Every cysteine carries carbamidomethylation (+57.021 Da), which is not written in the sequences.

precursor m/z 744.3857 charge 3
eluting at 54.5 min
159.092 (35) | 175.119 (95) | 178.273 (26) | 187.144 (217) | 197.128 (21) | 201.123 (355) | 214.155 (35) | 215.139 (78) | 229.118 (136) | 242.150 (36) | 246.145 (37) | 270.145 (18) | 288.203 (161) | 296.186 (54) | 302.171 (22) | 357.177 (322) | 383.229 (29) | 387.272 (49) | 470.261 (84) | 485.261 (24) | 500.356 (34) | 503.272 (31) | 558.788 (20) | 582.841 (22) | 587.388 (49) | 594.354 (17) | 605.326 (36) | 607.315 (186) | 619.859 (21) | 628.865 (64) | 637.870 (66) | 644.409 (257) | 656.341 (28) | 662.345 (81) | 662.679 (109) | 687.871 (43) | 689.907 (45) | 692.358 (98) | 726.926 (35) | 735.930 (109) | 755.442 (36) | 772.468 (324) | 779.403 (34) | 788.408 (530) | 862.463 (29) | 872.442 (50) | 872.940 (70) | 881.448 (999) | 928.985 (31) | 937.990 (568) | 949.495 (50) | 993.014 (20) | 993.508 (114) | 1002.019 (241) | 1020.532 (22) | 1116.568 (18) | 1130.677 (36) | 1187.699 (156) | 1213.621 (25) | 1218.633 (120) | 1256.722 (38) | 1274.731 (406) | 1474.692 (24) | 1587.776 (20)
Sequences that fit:
* DIQLWSNRPTASK(ac)STSELR	0.90
Modifications: acetylation on K13 | Precursor error: +0.5 ppm | Matched intensity: 61% | Backbone bonds with an ion: 13 of 18 | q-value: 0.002 | From protein: Mitochondrial morphogenesis protein SLD7 (SLD7, Q08457) | Protein positions: 23-41 | Protein's organism: Saccharomyces cerevisiae | Observed mass: 2230.135 Da | Residues the ladder does not order: D1-I2, S6-N7, P9-T10, T15-E17
Assigned peaks: immonium W at 159.092, y1 at 175.119, a2 at 201.123, internal IQ-CO at 214.155, b2 at 229.118, internal IQ at 242.150, internal PTA at 270.145, y2 at 288.203, b3 at 357.177, b4 at 470.261, y5 at 605.326, b5 at 656.341, y12++ at 687.871, y6 at 692.358, y14-H2O++ at 779.403, y14++ at 788.408, y7 at 862.463, y15-H2O++ at 872.442, y15-NH3++ at 872.940, y15++ at 881.448, y16-H2O++ at 928.985, y16++ at 937.990, y8 at 949.495, y17-H2O++ at 993.014, y17-NH3++ at 993.508, y17++ at 1002.019, y9 at 1020.532, y11 at 1218.633

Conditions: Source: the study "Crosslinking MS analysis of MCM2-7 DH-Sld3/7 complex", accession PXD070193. In terms of species, the sample is from Saccharomyces cerevisiae. Experimental condition: run type: fraction series; material: purified MCM2-7 double hexamer-Sld3/Sld7 protein complex; treatment: BS3 crosslinking; dose: 5 mM BS3; extract: tryptic peptides, size exclusion enriched crosslinked peptides; fraction: SEC fraction 10. Cleaved with trypsin. These spectra were measured on Orbitrap Fusion Lumos.